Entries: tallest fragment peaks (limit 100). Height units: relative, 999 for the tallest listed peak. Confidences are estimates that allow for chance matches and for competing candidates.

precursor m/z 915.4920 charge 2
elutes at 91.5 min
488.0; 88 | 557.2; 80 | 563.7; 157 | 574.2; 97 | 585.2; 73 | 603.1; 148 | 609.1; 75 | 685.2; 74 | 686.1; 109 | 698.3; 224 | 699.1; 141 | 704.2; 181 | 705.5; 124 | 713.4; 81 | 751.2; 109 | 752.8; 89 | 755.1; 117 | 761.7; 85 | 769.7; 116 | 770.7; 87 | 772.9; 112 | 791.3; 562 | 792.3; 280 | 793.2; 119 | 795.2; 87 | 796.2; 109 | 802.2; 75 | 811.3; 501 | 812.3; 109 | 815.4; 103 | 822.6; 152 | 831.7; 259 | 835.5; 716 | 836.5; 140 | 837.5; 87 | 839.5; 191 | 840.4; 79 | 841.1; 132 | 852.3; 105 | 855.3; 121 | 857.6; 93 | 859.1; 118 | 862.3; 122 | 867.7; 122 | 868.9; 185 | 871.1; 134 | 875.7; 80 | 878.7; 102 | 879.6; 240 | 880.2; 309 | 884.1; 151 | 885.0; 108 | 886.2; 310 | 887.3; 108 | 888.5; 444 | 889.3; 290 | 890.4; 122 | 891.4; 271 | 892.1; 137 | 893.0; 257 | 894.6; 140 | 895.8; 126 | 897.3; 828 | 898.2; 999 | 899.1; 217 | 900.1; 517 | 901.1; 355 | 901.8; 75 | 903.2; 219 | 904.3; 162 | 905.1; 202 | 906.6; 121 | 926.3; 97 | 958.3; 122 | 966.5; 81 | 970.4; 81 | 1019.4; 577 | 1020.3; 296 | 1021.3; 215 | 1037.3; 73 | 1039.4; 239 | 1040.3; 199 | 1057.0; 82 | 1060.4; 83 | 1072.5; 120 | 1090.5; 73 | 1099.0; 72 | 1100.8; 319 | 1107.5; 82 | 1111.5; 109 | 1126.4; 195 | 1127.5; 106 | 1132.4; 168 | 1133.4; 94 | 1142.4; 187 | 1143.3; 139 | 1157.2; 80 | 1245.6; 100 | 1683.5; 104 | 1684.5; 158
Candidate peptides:
* GIDLDALLDLSTDELVK, probability 99%
Formula: C80H136N18O30 | Monoisotopic mass: 1828.9670 Da | Bonds covered: 8 of 16 | Residues the ladder does not order: G1-D3, L4-A6, D13-K17
Marked peaks: 557.2 is a6; 603.1 is y5; 698.3 is b7; 704.2 is y6; 772.9 is y14++; 791.3 is y7; 792.3 is y7 13C; 811.3 is b8; 812.3 is b8 13C; 904.3 is y8; 906.6 is parent-H2O++; 926.3 is b9; 1019.4 is y9; 1020.3 is y9 13C; 1039.4 is b10; 1040.3 is b10 13C; 1132.4 is y10; 1133.4 is y10 13C; 1245.6 is y11

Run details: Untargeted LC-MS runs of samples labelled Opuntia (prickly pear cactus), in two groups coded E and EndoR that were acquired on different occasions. The digestion used trypsin. Fragmentation by CID. MS2 resolution: low (0.5 m/z tolerance).